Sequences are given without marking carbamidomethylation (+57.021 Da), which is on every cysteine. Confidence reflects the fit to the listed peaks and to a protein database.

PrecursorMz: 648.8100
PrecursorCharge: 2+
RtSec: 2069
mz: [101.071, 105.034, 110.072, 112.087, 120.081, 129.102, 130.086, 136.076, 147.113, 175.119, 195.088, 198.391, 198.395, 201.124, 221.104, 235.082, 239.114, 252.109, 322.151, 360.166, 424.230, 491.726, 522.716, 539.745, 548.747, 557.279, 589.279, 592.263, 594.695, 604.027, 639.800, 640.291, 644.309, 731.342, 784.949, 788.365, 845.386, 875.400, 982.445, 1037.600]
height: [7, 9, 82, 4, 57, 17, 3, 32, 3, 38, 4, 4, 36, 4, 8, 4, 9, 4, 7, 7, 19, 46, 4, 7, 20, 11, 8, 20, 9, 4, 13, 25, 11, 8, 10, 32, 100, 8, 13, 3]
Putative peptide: LSNHGGSSGSTHR
Match probability: 99%
Elemental formula: C50H81N21O20 | Theoretical neutral mass: 1295.5967 Da | Precursor error: +6.8 ppm | Organism: Homo sapiens | Residues the ladder does not order: G9-H12
Peak assignments:
110.072,immonium H
112.087,immonium R-NH3
175.119,y1
195.088,int HG
201.124,b2
221.104,int TH-H2O
239.114,int TH
252.109,int NH
491.726,y10++
539.745,y11-H2O++
548.747,y11++
557.279,y5
592.263,y12++
639.800,precursor-H2O++
640.291,precursor-NH3++
644.309,y6
731.342,y7
788.365,y8
845.386,y9
982.445,y10

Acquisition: The sample comes from Homo sapiens. Experimental condition: strain: HEK293; material: cells; fraction: 04. The experiment used HCD for fragmentation.